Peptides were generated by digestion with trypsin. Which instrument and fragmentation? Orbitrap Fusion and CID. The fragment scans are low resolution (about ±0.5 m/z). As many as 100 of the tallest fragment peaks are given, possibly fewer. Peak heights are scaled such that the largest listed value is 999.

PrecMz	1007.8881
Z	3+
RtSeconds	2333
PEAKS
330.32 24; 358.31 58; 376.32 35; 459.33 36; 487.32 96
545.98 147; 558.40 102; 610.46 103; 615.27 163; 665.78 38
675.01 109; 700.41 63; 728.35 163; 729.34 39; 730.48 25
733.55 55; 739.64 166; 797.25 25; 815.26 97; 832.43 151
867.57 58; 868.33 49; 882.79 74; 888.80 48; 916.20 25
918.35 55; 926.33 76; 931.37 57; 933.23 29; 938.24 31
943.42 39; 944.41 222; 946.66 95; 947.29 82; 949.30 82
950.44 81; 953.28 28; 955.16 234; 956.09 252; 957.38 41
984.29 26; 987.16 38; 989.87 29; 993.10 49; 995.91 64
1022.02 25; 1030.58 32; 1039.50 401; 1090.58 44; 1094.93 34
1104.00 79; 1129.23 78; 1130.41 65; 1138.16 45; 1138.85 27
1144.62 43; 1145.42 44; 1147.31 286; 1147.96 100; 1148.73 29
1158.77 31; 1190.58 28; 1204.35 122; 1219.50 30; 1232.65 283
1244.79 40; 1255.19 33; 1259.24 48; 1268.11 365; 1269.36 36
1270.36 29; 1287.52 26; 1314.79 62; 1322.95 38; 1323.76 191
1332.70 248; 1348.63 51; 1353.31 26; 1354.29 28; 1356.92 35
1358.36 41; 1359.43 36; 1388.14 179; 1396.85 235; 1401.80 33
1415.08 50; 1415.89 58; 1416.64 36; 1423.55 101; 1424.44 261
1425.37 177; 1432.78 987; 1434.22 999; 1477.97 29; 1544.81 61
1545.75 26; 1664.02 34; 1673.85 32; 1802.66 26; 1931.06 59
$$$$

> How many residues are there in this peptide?
It has 20 residues.

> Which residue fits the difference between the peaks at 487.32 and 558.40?
They sit 71.08 apart, and that matches alanine (A) (residue mass 71.04).

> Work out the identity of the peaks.
y(1) = 376.32 | y(2) = 733.55 | y(3)^2 = 545.98 | y(4)^2 = 610.46 | y(5)^2 = 675.01 | y(6) = 1477.97 | y(6)^2 = 739.64 | y(8) = 1664.02 | y(8)^2 = 832.43 | y(11)^2 = 947.29 | y(13)^2 = 1039.50 | y(14)^2 = 1104.00 | y(15)^2 = 1147.96 | y(16)^2 = 1204.35 | y(17)^2 = 1232.65 | y(18)^2 = 1268.11 | y(19)^2 = 1332.70 | b(2) = 487.32 | b(3) = 558.40 | b(4) = 615.27 | b(5) = 728.35 | b(6) = 815.26 | b(7) = 944.41 | b(11) = 1287.52 | b(14) = 1544.81 | b(15) = 1673.85 | b(16) = 1802.66 | b(7)-H2O = 926.33 | a(1) = 330.32 | a(2) = 459.33 | b(19)^2 or y(19)-H2O^2 = 1323.76 | b(5) iso1 = 729.34 | b(14) iso1 = 1545.75

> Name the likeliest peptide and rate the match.
[+229.1629]-QEAGISEGQGTAGEEEEK[+229.1629]K[+229.1629]K[+229.1629]
Reliability: almost certain, 99%

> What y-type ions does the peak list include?
y1, y2, y3, y4, y5, y6, y8, y11, y13, y14, y15, y16, y17, y18 and y19.

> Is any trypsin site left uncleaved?
Number missed: 2, directly after K18 and K19.

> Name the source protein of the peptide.
Density-regulated protein (DENR, O43583), residues 76 to 95.